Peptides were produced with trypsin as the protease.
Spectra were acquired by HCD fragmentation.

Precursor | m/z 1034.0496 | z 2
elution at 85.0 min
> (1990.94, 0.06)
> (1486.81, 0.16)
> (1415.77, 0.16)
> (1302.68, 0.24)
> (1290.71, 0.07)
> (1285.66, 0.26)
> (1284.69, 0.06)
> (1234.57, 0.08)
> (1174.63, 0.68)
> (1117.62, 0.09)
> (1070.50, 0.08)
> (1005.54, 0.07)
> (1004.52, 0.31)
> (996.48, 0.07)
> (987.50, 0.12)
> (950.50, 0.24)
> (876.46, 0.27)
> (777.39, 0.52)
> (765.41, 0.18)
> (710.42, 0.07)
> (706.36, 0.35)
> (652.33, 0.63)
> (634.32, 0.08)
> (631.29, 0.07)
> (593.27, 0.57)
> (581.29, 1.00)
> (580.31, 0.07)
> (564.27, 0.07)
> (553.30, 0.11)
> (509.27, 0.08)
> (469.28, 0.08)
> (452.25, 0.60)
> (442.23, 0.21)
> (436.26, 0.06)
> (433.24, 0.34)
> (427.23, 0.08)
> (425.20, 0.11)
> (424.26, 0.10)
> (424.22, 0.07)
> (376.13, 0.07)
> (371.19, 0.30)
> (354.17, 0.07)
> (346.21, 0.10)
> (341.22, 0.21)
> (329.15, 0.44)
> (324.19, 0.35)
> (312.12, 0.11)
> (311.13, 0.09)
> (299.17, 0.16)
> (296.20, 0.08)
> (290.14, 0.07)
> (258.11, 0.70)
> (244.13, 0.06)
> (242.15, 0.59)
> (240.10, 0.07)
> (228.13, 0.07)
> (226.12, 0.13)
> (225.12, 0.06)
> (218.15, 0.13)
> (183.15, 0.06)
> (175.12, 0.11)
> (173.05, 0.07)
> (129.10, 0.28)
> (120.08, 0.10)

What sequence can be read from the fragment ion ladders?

The 2+ precursor ion, m/z 1034.0496, has neutral mass 2066.085 Da.

y ions read from the C-terminal end; the starting point is water plus a proton (19.018):
y2 218.15: +199.13 = a gap (could be A + K, in either order)
y3 346.21: +128.06 = Q
y4 433.24: +87.03 = S
y5 593.27: +160.03 = C(+57.02)
y6 706.36: +113.09 = L/I
y7 777.39: +71.03 = A
y8 876.46: +99.07 = V
y9 1004.52: +128.06 = Q
y11 1174.63: +170.11 = a gap (could be A + V, or G + L/I, in either order)
y12 1302.68: +128.05 = Q
y13 1415.77: +113.09 = L/I
y14 1486.81: +71.04 = A
Difference between MH+ and the last y ion: 580.28 = residues left unassigned

For the b series, read from the N-terminus and start from a proton (1.007):
b ion 324.19: +323.18 = residues left unassigned
b ion 452.25: +128.06 = Q
b ion 581.29: +129.04 = E
b ion 652.33: +71.04 = A
b ion 765.41: +113.08 = L/I
b ion 950.50: +185.09 = a gap (could be A + N, or G + Q, in either order)
b ion 1290.71: +340.21 = residues left unassigned

Between the cleavages of b 950.50 and y 1174.63, by the precursor mass: 57.03 = G
Between the cleavages of b 950.50 and y 1004.52, by the precursor mass: 113.08 = L/I

These singly charged ions give only part of the sequence: [323.18]QEALQGLQVALC(+57.02)SQ[199.13]. L is written for L/I.

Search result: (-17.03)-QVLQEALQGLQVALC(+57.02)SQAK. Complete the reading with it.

323.18: (-17.03)-QVL, 323.185 by calculation
199.13: AK, 199.132 by calculation
Calculated mass 2066.083 Da; observed 2066.085 Da.

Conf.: firm, 99%
Annotated peaks: 129.10 y1-H2O, 218.15 y2, 228.13 int(QV), 240.10 int(QE-H2O), 242.15 int(LQ), 258.11 int(QE), 296.20 a3, 299.17 int(LQG), 311.13 int(QEA-H2O), 324.19 b3, 329.15 int(QEA), 341.22 int(VLQ), 346.21 y3, 371.19 int(LQE), 376.13 int(C(+57.02)SQ), 424.26 a4, 427.23 int(QGLQ), 433.24 y4, 442.23 int(LQEA), 452.25 b4, 553.30 a5, 564.27 b5-NH3, 581.29 b5, 593.27 y5, 634.32 b6-H2O, 652.33 b6, 706.36 y6, 765.41 b7, 777.39 y7, 876.46 y8, 950.50 b9, 1004.52 y9, 1174.63 y11, 1285.66 y12-NH3, 1290.71 b12, 1302.68 y12, 1415.77 y13, 1486.81 y14